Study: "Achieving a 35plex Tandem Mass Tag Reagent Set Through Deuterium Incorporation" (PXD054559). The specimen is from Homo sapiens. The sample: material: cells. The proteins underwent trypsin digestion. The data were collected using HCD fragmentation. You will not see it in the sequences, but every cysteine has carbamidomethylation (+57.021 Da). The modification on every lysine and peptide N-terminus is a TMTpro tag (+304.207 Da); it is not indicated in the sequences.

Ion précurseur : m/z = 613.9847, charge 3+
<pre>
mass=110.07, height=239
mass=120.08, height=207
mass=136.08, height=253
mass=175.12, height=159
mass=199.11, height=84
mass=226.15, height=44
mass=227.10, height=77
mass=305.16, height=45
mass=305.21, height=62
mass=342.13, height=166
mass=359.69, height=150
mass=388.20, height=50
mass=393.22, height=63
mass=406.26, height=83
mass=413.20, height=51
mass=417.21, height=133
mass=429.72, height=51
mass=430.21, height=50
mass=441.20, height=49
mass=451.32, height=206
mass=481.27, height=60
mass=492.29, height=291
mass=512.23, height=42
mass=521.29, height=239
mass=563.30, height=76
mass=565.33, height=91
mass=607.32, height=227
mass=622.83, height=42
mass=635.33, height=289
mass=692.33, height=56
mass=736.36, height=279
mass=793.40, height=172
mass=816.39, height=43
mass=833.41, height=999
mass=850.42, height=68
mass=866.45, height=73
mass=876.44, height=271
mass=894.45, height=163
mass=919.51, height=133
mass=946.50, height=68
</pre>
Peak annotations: {"y1+ +R": 175.12, "y3+ +AF": 393.22, "y4+ +V": 492.29, "y5+ +D": 607.32, "y6+ +E": 736.36, "y7+ +P": 833.41, "y7++": 417.21, "y8+ +L": 946.50, "b1+ +T": 406.26, "b2+ +D": 521.29, "b3+ +N": 635.33, "b5+ +TG": 793.40, "b6+ +T": 894.45, "y2-NH3+": 305.16, "y7-NH3+": 816.39, "b6-H2O+": 876.44, "a6+": 866.45, "PE-CO internal": 199.11, "PE internal": 227.10, "PED internal": 342.13, "PEDV internal": 441.20, "PEDVA internal": 512.23, "imm F": 120.08, "whole tag": 305.21}
ID: TDNTGTLPEDVAFR (confidence 0.99)
Modifications: only the fixed ones
Theoretical neutral mass: 1838.9335 Da
Error: -0.7 ppm
Bonds covered: 11 of 13
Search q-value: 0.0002
From protein: Acyl-coenzyme A diphosphatase NUDT19 (NUDT19, A8MXV4)
Species: Homo sapiens
Neutral mass: 1838.932 Da
Order not shown by the fragments: T4-G5, A12-F13